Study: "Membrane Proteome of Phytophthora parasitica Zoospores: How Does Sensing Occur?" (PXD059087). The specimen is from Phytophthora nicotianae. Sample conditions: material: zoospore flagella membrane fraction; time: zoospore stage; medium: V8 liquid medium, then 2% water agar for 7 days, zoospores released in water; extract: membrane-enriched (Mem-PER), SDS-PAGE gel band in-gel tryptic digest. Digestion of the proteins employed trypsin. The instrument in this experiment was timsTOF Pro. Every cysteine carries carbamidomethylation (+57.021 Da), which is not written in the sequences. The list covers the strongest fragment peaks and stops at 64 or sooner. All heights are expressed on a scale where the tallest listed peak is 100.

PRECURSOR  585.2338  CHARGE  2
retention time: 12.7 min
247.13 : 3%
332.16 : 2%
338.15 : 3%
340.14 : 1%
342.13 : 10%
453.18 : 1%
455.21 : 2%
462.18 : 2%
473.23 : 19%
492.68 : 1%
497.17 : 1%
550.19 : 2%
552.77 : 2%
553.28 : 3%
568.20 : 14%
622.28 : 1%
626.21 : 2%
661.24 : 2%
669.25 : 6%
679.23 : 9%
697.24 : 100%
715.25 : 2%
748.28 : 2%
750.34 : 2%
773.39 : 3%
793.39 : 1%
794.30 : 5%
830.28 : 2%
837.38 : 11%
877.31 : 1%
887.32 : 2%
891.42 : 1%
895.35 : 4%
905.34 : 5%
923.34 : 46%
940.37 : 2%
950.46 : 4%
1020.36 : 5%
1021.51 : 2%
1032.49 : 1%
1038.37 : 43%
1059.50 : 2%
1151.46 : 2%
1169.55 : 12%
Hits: {"AHQ[+0.9840]DDEPEDL": "fairly high, 95%"}
PTMs: deamidation on Q3; Chemical formula: C47H68N12O23; Calculated mass: 1168.4520 Da; Explained intensity: 79%; Backbone bonds with an ion: 7 of 9; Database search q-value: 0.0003; Protein match: Uncharacterized protein (AM587_10017260, W2L534); Protein's organism: Phytophthora nicotianae; Neutral mass: 1168.453 Da
Fragment ions:
m/z 338.15: b3
m/z 342.13: internal-DEP
m/z 453.18: b4
m/z 455.21: y4-H2O
m/z 462.18: b8 2+
m/z 473.23: y4
m/z 550.19: b5-H2O
m/z 568.20: b5
m/z 669.25: a6
m/z 679.23: b6-H2O
m/z 697.24: b6
m/z 794.30: b7
m/z 895.35: a8
m/z 905.34: b8-H2O
m/z 923.34: b8
m/z 1020.36: b9-H2O
m/z 1038.37: b9